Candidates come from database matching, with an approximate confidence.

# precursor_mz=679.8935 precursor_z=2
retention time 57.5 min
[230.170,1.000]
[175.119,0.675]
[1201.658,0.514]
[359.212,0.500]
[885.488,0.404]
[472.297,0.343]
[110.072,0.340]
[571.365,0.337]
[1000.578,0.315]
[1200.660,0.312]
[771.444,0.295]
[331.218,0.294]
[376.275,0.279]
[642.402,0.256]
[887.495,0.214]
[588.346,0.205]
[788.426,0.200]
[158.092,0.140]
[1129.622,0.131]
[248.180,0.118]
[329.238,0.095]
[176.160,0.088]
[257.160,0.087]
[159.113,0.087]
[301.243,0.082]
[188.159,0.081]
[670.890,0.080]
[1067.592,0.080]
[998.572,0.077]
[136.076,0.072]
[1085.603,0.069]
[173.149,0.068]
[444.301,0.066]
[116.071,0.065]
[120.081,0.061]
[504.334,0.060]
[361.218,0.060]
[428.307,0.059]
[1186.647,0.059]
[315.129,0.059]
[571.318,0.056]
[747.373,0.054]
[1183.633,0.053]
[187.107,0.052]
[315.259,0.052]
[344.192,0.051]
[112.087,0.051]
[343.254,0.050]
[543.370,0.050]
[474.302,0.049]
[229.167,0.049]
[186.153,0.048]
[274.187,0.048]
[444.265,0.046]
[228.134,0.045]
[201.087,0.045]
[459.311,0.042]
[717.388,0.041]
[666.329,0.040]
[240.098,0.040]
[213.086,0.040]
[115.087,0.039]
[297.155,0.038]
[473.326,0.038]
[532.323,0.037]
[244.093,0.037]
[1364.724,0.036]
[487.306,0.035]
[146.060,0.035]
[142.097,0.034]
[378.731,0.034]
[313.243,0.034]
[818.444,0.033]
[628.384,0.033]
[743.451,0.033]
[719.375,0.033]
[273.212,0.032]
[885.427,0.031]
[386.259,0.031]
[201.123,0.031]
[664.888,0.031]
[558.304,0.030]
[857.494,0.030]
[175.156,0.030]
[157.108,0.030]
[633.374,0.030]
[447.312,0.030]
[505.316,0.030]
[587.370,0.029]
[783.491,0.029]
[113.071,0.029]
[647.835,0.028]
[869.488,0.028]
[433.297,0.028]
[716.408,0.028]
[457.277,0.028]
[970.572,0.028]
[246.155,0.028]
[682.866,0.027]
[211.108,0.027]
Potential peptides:
#1 (tmt)-ELVAENLSVR	0.99
Modified residues: a TMT 6/10/11-plex tag on the N-terminus
Precursor mass error: -3.2 ppm
Matched intensity: 62%
Bonds covered: 9 of 9
Source protein: Thyroid hormone receptor interactor 10 (TRIP10, A0A3Q2HU88)
Species: Equus caballus
Measured neutral mass: 1357.772 Da
Assigned peaks:
immonium R-NH3	112.087
y(1)-H2O	157.108
y(1)-NH3	158.092
SV-CO internal	159.113
y(1)	175.119
SV internal	187.107
AE internal	201.087
LS internal	201.123
NL internal	228.134
cleaved tag	230.170
EN internal	244.093
y(2)-NH3	257.160
y(2)	274.187
AEN internal	315.129
a(1)	331.218
y(3)-NH3	344.192
b(1)	359.212
y(3)	361.218
a(2)	444.301
y(4)-NH3	457.277
b(2)	472.297
y(4)	474.302
a(3)	543.370
y(5)-NH3	571.318
b(3)	571.365
y(5)	588.346
b(4)	642.402
p-H2O²⁺	670.890
y(6)	717.388
a(5)	743.451
b(5)	771.444
y(7)	788.426
a(6)	857.494
y(8)-H2O	869.488
b(6)	885.488
y(8)	887.495
a(7)	970.572
b(7)	998.572
y(9)	1000.578
b(8)-H2O	1067.592
b(8)	1085.603

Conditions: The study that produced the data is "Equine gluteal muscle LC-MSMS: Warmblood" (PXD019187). The sample material stems from Equus caballus. Conditions of this sample: strain: Warmblood; material: gluteus medius muscle; mixed groups: myofibrillar myopathy and control horses in one TMT10 set; extract: RIPA buffer protein extract, tryptic peptides. The digestion used trypsin. Spectra from Q Exactive HF.